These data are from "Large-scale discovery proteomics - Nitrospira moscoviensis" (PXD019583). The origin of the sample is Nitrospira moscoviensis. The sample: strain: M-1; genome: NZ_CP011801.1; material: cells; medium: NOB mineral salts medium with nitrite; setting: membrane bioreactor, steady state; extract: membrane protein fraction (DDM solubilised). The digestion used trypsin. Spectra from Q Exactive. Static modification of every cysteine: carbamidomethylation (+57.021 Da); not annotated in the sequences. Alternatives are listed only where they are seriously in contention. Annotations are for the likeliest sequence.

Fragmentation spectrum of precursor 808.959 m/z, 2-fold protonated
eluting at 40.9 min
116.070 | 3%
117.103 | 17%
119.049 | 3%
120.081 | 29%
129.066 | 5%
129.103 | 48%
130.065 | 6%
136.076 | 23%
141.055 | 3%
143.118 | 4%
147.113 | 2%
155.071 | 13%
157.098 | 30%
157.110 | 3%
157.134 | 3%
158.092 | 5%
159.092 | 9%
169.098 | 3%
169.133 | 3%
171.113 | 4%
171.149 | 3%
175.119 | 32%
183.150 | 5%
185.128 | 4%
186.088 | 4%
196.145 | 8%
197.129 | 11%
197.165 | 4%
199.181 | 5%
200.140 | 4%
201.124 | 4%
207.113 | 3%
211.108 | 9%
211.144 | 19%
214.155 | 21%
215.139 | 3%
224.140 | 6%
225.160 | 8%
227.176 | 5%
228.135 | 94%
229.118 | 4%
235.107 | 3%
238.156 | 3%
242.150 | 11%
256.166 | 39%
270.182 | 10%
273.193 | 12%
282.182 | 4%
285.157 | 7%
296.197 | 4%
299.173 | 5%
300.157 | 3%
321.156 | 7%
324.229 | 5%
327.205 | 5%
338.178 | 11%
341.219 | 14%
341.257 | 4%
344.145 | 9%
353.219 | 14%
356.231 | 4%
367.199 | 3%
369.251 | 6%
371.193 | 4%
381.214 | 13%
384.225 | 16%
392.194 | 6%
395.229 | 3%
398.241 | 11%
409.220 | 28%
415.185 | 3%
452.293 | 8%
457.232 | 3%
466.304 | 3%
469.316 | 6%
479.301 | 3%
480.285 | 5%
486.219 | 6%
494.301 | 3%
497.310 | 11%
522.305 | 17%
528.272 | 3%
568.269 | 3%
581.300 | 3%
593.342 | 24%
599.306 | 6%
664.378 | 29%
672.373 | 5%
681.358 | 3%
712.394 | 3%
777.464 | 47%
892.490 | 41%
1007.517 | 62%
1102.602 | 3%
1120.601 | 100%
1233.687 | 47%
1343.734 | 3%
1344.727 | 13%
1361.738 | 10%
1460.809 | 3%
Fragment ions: 1120.601 [y10]; 228.135 [internal VQ]; 1007.517 [y9]; 129.103 [a2]; 1233.687 [y11]; 777.464 [y7]; 892.490 [y8]; 256.166 [b3]; 175.119 [y1]; 157.098 [b2]; 664.378 [y6]; 409.220 [y3]; 593.342 [y5]; 136.076 [imm Y]; 214.155 [internal QI-CO]; 522.305 [y4]; 384.225 [b4]; 341.219 [internal VQI]; 1344.727 [y12-NH3]; 497.310 [b5]; 242.150 [internal QI]; 1361.738 [y12]; 344.145 [internal LDD]; 321.156 [y2-NH3]; 469.316 [a5]; 392.194 [y3-NH3]; 369.251 [internal LAAL]; 672.373 [y12-H2O^2+]; 327.205 [internal VVQ]; 199.181 [internal IL-CO]; 480.285 [b5-NH3]; 227.176 [internal IL]; 158.092 [y1-NH3]; 201.124 [internal LD-CO]; 229.118 [internal LD]; 185.128 [internal LA]; 356.231 [a4]; 200.140 [internal VQ-CO]; 371.193 [internal DLAA]; 1102.602 [y10-H2O]; 415.185 [internal DDLA]; 479.301 [b5-H2O]; 1343.734 [y12-H2O]; 238.156 [b3-H2O]; 157.110 [y1-H2O]; 367.199 [b4-NH3]; 157.134 [internal LA-CO]; 300.157 [internal DLA]; 1460.809 [y13]; 457.232 [internal ILDD]; 235.107 [internal AY]; 207.113 [internal AY-CO]
Candidate peptides:
1) GVVQILDDLAALAYR - confident, 99%
Calculated mass: 1615.8934 Da; Share of listed intensity explained: 73%; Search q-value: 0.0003; Source protein: Viral histone-like protein (hupB, A0A0K2GIF8); Protein positions: 24-38; Protein's organism: Nitrospira moscoviensis; Neutral mass: 1615.903 Da; Stretches of unproven order: G1-V2, A13-Y14